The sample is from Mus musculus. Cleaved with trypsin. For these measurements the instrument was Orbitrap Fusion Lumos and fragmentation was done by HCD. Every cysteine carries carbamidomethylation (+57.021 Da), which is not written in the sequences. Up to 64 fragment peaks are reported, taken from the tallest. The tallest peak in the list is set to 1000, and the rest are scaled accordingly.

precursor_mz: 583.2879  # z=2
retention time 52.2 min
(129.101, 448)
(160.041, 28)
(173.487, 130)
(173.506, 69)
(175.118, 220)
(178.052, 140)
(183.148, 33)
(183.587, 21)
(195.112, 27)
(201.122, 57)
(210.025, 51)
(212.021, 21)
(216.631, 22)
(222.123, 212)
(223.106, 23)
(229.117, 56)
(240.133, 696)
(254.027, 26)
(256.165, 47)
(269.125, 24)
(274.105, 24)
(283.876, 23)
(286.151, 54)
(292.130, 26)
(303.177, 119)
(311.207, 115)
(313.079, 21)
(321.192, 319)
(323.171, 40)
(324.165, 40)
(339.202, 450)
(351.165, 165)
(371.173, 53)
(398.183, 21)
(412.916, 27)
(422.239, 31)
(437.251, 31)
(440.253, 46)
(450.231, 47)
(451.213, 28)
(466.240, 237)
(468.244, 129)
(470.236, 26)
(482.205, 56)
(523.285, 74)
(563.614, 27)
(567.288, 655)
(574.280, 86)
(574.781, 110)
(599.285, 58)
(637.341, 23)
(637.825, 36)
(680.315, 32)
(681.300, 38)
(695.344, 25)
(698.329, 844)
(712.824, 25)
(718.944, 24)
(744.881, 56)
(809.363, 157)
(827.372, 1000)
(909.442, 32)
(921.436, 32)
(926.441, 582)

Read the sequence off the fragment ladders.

The precursor has m/z 583.2879 and charge 2+, which gives a neutral mass of 1164.561 Da.

y ions, from the C-terminus, starting at water plus a proton (19.018):
y1 175.118: +156.100 = R
y2 303.177: +128.059 = Q
y3 466.240: +163.063 = Y
y4 567.288: +101.048 = T
y5 698.329: +131.041 = M
y6 827.372: +129.043 = E
y7 926.441: +99.069 = V
From the last y ion to the whole peptide (MH+): 239.13 = a gap, left open

b ions in order from the N-terminus, measured from a proton (1.007):
b? 240.133: +239.126 = a gap, left open
b? 339.202: +99.069 = V
b? 468.244: +129.042 = E
b? 599.285: +131.041 = M

Sequence with mass gaps: [gap 239.126]VEMTYQR.

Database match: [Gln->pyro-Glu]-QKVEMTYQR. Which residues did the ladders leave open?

The gap of 239.126 is [Gln->pyro-Glu]-QK, calculated 239.127.
Peptide mass: 1164.560 Da (calculated).

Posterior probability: 0.99
Matched peaks: 175.118 (y1); 303.177 (y2); 466.240 (y3); 567.288 (y4); 698.329 (y5); 827.372 (y6); 926.441 (y7); 240.133 (b2); 339.202 (b3); 468.244 (b4); 599.285 (b5); 286.151 (y2-17); 680.315 (y5-18); 681.300 (y5-17); 809.363 (y6-18); 222.123 (b2-18); 223.106 (b2-17); 321.192 (b3-18); 450.231 (b4-18); 451.213 (b4-17); 311.207 (a3); 440.253 (a4); 574.280 (parent-18^2); 201.122 (internal-VE-28); 229.117 (internal-VE); 292.130 (internal-YQ); 574.781 (parent-18^2+i)